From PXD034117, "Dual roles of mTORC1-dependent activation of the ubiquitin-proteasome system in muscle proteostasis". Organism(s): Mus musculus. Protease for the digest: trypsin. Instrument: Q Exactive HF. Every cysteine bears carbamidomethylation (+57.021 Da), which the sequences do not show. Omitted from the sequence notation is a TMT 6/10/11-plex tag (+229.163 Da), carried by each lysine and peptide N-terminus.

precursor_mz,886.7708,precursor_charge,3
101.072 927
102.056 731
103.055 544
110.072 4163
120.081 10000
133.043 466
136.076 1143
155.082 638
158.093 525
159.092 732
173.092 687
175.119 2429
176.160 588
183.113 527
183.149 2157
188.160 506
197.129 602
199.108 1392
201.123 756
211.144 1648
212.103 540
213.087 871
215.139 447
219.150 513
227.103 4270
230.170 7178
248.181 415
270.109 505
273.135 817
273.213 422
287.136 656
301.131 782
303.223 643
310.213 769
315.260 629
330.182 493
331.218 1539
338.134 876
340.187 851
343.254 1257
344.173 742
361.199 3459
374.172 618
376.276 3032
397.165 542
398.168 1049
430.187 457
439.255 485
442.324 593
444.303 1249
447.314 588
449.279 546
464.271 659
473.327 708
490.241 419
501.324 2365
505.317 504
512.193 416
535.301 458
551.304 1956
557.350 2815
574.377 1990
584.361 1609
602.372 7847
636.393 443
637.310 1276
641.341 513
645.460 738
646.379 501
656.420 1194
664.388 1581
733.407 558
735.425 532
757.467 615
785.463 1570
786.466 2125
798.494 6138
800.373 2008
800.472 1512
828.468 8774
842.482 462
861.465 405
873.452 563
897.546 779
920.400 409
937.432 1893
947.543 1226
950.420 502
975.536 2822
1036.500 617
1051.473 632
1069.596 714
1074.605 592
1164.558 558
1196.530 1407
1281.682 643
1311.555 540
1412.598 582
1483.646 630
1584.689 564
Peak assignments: 175.119 [y1 +R]; 361.199 [y2 +W]; 490.241 [y3 +E]; 637.310 [y4 +F]; 800.373 [y5 +Y]; 937.432 [y6 +H]; 1036.500 [y7 +V]; 1196.530 [y8 +C]; 1311.555 [y9 +D]; 1412.598 [y10 +T]; 1483.646 [y11 +A]; 1584.689 [y12 +T]; 331.218 [b1 +T]; 444.303 [b2 +L]; 501.324 [b3 +G]; 602.372 [b4 +T]; 828.468 [b6 +PE]; 975.536 [b7 +F]; 1074.605 [b8 +V]; 158.093 [y1-NH3]; 344.173 [y2-NH3]; 920.400 [y6-NH3]; 584.361 [b4-H2O]; 303.223 [a1]; 473.327 [a3]; 574.377 [a4]; 800.472 [a6]; 947.543 [a7]; 155.082 [int. TA-H2O]; 173.092 [int. TA]; 183.113 [int. VT-H2O]; 199.108 [int. TP]; 201.123 [int. VT]; 227.103 [int. PE]; 273.135 [int. HY-CO]; 301.131 [int. HY]; 374.172 [int. PEF]; 397.165 [int. CVH]; 512.193 [int. DCVH]; 102.056 [immonium E]; 110.072 [immonium H]; 120.081 [immonium F]; 133.043 [immonium C(cam)]; 136.076 [immonium Y]; 159.092 [immonium W]; 230.170 [cleaved tag]
Interpretation: TLGTPEFVTATDCVHYFEWR
Est. probability: 0.99
Molecular formula: C119[13C]4H177N28[15N]O35S
Bond coverage: 18 of 19
Neutral mass: 2657.291 Da